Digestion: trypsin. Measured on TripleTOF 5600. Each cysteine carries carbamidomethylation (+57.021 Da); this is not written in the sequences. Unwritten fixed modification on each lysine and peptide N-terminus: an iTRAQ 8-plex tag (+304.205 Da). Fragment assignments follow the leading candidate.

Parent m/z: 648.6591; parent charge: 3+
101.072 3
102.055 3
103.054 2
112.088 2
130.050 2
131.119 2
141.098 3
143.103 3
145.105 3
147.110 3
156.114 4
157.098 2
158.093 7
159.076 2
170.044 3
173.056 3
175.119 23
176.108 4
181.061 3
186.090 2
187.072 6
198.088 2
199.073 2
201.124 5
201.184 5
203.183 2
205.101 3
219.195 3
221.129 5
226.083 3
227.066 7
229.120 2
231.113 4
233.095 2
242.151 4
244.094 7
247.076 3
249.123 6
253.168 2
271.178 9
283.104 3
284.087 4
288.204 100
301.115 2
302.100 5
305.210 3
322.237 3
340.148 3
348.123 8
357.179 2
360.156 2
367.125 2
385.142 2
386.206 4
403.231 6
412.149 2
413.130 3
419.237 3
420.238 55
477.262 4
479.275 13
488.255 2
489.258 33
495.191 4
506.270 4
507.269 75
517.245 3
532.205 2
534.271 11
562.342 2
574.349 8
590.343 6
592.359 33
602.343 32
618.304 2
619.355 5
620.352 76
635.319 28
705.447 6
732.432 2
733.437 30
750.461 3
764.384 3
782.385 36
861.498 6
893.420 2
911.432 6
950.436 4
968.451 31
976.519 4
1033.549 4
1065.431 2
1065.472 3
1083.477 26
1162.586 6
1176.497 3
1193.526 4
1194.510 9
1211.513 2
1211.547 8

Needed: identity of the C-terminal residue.
It is arginine (R).

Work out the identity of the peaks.
y1+ +R = 175.119 | y2+ +L = 288.204 | y3+ +D = 403.231 | y4+ +M = 534.271 | y5+ +T = 635.319 | y6+ +F = 782.385 | y7+ +E = 911.432 | y8+ +G = 968.451 | y9+ +D = 1083.477 | y10+ +Q = 1211.547 | b1+ +D = 420.238 | b2+ +S = 507.269 | b3+ +L = 620.352 | b4+ +L = 733.437 | b5+ +Q = 861.498 | b6+ +D = 976.519 | b7+ +G = 1033.549 | b8+ +E = 1162.586 | y1-NH3+ = 158.093 | y2-NH3+ = 271.178 | y3-NH3+ = 386.206 | y4-NH3+ = 517.245 | y5-NH3+ = 618.304 | y6-H2O+ = 764.384 | y7-H2O+ = 893.420 | y8-H2O+ = 950.436 | y9-H2O+ = 1065.472 | y10-H2O+ = 1193.526 | y10-NH3+ = 1194.510 | b2-H2O+ = 489.258 | b3-H2O+ = 602.343 | a2+ = 479.275 | a3+ = 592.359 | a4+ = 705.447 | internal GE-CO = 159.076 | internal DG = 173.056 | internal GE = 187.072 | internal SL = 201.124 | internal TM-CO = 205.101 | internal FT-CO = 221.129 | internal DL = 229.120 | internal FT-H2O = 231.113 | internal TM = 233.095 | internal LQ = 242.151 | internal QD = 244.094 | internal MD = 247.076 | internal FT = 249.123 | internal DGE-H2O = 284.087 | internal QDG = 301.115 | internal DGE = 302.100 | internal TMD = 348.123 | internal LQD = 357.179 | internal MDL = 360.156 | internal FTMD = 495.191 | immonium Q = 101.072 | immonium E = 102.055 | immonium R-NH3 = 112.088 | whole tag = 305.210

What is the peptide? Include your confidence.
  DSLLQDGEFTMDLR: high, 99%